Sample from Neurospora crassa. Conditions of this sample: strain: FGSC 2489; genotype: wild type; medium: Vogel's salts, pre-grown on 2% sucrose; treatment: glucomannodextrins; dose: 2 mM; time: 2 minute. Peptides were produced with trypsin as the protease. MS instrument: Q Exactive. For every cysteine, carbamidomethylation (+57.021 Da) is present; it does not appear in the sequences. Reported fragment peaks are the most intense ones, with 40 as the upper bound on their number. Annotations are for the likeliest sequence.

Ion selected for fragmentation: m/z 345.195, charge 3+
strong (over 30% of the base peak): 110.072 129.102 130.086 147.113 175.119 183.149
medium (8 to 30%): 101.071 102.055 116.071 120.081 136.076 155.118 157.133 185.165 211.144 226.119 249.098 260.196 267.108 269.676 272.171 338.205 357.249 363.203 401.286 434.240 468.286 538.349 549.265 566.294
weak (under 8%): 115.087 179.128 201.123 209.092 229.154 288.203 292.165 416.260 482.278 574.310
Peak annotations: 147.11 y1 +K; 260.20 y2 +L; 357.25 y3 +P; 179.13 y3++; 292.17 b2 +KY; 363.20 b3 +A; 434.24 b4 +A; 549.27 b5 +D; 129.10 y1-H2O; 130.09 y1-NH3; 468.29 y4-NH3; 101.07 Q immonium; 136.08 Y immonium
Call: KYAADQPLK
P(correct): 0.99
Elemental formula: C47H76N12O14
Theoretical neutral mass: 1032.5604 Da
Matched intensity: 48%
Bond coverage: 7 of 8
Protein match: Adenosylhomocysteinase (cys-18, V5INR2)
Organism: Neurospora crassa
Stretches of unproven order: K1-Y2